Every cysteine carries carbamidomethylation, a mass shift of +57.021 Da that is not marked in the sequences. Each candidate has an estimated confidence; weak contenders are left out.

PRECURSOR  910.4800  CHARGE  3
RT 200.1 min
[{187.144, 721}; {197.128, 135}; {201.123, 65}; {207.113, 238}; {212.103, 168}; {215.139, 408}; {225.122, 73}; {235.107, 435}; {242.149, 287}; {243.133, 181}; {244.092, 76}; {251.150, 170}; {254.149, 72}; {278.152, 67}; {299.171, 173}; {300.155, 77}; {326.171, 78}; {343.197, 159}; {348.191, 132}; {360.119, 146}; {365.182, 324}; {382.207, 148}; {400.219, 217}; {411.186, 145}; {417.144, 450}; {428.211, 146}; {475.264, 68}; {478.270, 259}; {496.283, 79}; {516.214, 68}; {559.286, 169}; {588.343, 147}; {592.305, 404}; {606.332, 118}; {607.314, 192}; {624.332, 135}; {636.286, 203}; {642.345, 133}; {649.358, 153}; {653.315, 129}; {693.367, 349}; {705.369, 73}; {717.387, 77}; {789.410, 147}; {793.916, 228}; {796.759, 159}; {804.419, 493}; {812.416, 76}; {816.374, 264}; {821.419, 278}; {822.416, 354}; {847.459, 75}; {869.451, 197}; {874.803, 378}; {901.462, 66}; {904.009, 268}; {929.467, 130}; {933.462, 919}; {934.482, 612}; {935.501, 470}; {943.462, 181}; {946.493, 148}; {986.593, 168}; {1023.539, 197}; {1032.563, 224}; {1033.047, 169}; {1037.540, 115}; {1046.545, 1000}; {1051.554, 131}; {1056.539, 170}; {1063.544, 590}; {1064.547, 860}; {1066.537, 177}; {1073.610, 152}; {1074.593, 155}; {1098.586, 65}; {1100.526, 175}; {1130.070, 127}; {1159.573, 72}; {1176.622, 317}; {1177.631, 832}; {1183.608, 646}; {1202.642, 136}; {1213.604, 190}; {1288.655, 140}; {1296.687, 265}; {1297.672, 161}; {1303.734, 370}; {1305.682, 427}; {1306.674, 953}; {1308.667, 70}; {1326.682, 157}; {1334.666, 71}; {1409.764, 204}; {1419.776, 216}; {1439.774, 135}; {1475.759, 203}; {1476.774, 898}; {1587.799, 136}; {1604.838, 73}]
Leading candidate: [Acetyl]-EVTDLRRTLQGLEIELQSQLSMK
Confidence: 90%
Competing matches: none in contention
PTMs: acetylation on the N-terminus
Theoretical neutral mass: 2728.4429 Da
Precursor error: -9.1 ppm
Intensity explained: 15%
Cleavages seen: 10 of 22
Protein: Keratin, type I cytoskeletal 19 (KRT19, P08727)
Precursor neutral mass: 2728.418 Da
Stretches of unproven order: E1-Q10, G11-L12, E15-L16, M22-K23
Matched peaks: y9 = 1063.544, y11 = 1305.682, y6 = 693.367, y3 = 365.182, y10 = 1176.622, y7 = 821.419, y4 = 478.270, y14-NH3^2 = 793.916, y13 = 1475.759, a2 = 243.133, b16-NH3^2 = 946.493, y11-NH3 = 1288.655, y5 = 606.332, y2 = 278.152

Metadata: The specimen is from Homo sapiens. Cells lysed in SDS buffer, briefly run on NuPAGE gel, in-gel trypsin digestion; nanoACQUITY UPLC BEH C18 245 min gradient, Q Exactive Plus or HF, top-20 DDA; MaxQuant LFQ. Sample details: strain: OVISE; material: cultured cells; genotype: ARID1A mutant with tet-inducible wild-type ARID1A; treatment: vehicle (DMSO); time: 96 h; medium: RPMI 1640 with 10% fetal calf serum. Peptide fragmentation: HCD.